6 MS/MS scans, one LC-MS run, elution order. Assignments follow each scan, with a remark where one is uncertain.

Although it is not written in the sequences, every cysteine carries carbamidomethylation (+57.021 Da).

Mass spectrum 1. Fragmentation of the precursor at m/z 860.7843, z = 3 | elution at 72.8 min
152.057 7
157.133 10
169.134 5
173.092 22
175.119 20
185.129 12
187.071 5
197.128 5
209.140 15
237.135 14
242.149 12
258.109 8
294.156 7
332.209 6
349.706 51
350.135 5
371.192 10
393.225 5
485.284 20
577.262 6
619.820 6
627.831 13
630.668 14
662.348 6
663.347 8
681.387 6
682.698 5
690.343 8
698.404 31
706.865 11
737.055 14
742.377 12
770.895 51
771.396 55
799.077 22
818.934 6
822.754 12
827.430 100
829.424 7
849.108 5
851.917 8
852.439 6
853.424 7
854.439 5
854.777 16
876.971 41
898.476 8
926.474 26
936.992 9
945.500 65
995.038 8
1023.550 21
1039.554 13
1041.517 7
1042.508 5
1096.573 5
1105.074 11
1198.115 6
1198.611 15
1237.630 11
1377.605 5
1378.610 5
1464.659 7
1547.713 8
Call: unknown

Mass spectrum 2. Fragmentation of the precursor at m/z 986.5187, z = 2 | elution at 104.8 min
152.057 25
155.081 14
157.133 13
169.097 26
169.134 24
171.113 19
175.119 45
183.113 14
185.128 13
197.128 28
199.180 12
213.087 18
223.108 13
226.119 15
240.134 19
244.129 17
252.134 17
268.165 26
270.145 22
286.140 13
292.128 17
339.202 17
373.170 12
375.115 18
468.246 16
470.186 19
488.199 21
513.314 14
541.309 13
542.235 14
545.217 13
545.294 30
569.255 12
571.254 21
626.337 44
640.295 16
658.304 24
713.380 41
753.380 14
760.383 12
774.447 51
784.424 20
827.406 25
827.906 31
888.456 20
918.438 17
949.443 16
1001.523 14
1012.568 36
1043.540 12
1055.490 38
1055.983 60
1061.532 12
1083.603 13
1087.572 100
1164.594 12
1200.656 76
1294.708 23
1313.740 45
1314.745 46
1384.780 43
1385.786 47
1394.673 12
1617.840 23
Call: not identified

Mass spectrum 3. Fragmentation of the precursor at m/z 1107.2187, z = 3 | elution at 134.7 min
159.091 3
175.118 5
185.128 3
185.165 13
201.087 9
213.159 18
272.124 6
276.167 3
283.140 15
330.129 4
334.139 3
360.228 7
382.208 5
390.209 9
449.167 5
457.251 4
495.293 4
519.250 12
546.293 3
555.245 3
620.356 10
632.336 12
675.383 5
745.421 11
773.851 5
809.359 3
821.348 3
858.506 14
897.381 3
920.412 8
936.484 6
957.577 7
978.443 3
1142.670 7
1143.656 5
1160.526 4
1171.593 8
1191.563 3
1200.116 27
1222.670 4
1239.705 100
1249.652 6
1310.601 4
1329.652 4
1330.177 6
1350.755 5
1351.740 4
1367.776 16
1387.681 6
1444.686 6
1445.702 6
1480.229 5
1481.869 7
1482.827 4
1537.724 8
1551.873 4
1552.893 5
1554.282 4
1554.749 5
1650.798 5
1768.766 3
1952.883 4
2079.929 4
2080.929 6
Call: no reliable match

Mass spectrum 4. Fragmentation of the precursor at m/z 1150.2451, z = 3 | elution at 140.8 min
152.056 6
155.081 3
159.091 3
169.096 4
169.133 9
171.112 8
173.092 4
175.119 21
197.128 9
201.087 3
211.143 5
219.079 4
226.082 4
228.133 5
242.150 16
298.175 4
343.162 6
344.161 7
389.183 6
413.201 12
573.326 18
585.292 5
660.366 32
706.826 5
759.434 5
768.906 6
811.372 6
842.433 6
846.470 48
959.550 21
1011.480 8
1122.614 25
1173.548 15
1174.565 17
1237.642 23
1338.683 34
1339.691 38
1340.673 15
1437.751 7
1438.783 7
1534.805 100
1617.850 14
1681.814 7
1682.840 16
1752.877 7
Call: no confident match

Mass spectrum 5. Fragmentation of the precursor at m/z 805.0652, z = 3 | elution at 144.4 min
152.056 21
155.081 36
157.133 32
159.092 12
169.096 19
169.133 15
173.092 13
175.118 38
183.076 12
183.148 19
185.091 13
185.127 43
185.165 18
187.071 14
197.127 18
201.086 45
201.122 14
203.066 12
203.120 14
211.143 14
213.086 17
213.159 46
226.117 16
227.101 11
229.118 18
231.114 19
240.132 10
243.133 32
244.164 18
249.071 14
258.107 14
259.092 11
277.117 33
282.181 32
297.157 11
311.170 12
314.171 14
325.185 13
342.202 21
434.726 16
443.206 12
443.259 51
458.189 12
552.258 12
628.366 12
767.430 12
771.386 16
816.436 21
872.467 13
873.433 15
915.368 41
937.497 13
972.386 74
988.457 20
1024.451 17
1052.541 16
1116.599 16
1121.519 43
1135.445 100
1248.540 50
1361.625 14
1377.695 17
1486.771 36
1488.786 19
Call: none found

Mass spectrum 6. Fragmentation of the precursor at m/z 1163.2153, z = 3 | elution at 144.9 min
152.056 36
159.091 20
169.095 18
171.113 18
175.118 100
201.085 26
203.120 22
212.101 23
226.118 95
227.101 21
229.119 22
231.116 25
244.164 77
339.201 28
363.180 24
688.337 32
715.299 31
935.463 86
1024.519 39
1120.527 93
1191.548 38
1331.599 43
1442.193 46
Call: unassigned

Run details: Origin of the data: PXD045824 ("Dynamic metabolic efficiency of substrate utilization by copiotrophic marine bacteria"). The study covers Alteromonas macleodii and Ruegeria pomeroyi DSS-3. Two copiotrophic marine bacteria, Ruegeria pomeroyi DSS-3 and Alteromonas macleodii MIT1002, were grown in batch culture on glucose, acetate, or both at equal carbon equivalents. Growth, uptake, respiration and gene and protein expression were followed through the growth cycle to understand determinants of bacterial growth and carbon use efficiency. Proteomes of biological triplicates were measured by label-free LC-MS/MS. Sample conditions: strain: DSS-3; material: cells; medium: glucose + acetate. Protein digestion was performed with trypsin. MS instrument: Orbitrap Fusion.